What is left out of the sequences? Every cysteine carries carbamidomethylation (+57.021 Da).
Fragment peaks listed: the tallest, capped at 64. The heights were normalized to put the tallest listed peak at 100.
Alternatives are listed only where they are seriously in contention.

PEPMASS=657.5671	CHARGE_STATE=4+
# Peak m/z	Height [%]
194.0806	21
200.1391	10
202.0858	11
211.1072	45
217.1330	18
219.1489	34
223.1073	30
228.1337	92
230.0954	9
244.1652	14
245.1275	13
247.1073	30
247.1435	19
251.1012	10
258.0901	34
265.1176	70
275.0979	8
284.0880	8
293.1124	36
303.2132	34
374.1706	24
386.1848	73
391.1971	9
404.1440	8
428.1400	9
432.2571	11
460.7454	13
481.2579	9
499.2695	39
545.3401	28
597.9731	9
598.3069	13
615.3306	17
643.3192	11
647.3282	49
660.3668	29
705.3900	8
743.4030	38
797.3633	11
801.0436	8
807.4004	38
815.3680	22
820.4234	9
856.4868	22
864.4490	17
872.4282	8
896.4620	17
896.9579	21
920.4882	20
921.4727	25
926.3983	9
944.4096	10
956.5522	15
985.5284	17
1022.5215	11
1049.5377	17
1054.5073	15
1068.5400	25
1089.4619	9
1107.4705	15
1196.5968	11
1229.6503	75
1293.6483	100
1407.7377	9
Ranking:
1. VQYEGDGSPCKIPFEIM[Oxidation]DLEKR [firm]
Mods: oxidation on M17
Mass error: -0.5 ppm
Matched intensity: 59%
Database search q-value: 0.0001
Observed mass: 2626.239 Da
Order not shown by the fragments: V1-Q2, G5-S8, P9-I12, K21-R22
Explained peaks: 303.2132 [y2] | 432.2571 [y3] | 545.3401 [y4] | 660.3668 [y5] | 807.4004 [y6] | 920.4882 [y7] | 460.7454 [y7++] | 1049.5377 [y8] | 1196.5968 [y9] | 1293.6483 [y10] | 647.3282 [y10++] | 896.4620 [y14++] | 597.9731 [y14+++] | 1054.5073 [y18++] | 228.1337 [b2] | 391.1971 [b3] | 743.4030 [y6-CH4SO] | 856.4868 [y7-CH4SO] | 985.5284 [y8-CH4SO] | 1229.6503 [y10-CH4SO] | 615.3306 [y10-CH4SO++] | 211.1072 [b2-NH3] | 374.1706 [b3-NH3] | 200.1391 [a2] | 386.1848 [PCK internal] | 499.2695 [PCKI internal] | 598.3069 [y14+++ 13C] | 896.9579 [y14++ 13C]

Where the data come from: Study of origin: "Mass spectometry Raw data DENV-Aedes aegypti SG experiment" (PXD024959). Species in the dataset: Aedes aegypti and Dengue virus. The peptides result from digestion with trypsin.